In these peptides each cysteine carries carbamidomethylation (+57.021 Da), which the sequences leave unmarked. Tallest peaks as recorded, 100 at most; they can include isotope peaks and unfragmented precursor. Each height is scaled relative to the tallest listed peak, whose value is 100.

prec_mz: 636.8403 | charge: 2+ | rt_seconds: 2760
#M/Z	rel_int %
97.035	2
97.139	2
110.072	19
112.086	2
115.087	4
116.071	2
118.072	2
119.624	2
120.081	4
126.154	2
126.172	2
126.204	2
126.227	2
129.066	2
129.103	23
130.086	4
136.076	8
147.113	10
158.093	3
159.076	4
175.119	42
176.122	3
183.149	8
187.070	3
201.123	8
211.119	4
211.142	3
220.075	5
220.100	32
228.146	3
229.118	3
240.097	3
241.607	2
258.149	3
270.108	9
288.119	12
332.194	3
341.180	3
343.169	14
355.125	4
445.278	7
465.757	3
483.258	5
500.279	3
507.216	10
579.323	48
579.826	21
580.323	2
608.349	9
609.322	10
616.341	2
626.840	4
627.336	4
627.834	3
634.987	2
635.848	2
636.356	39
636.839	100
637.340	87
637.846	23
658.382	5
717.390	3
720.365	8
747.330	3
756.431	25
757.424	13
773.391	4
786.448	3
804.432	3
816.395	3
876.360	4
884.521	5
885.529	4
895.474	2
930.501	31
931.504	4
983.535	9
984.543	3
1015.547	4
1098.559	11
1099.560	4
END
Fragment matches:
636.839 → precursor++
637.340 → precursor++ isotope
579.323 → y10++
175.119 → y1+
930.501 → y8+
637.846 → precursor++ 2nd isotope
579.826 → y10++ isotope
343.169 → b3+
1098.559 → b10+
983.535 → b9+
136.076 → imm Y
720.365 → y6+
483.258 → y4-NH3+
931.504 → y8+ isotope
773.391 → b7+
159.076 → a2+
1099.560 → b10+ isotope
500.279 → y4+
187.070 → b2+
158.093 → y1-NH3+
176.122 → y1+ isotope
984.543 → b9+ isotope
465.757 → y8++
580.323 → y10++ 2nd isotope
112.086 → imm R-NH3
Candidates, best first: {"DARPLGYPLDR": 0.99}
Precursor error: +3.0 ppm
Explained intensity: 55%
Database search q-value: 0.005
From protein: Fat-body protein 1 (Fbp1, Q04691)
Location: 994-1004
Organism: Drosophila melanogaster
Observed mass: 1271.666 Da
Order not fixed by the main ion series: P4-L5, G6-Y7, P8-L9

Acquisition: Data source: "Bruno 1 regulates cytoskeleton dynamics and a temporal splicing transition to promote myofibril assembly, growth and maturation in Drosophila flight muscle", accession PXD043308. The sample originates from Drosophila melanogaster. Conditions of this sample: material: flight muscle. Protease used: trypsin. The instrument was Q Exactive HF, and the fragmentation method was HCD.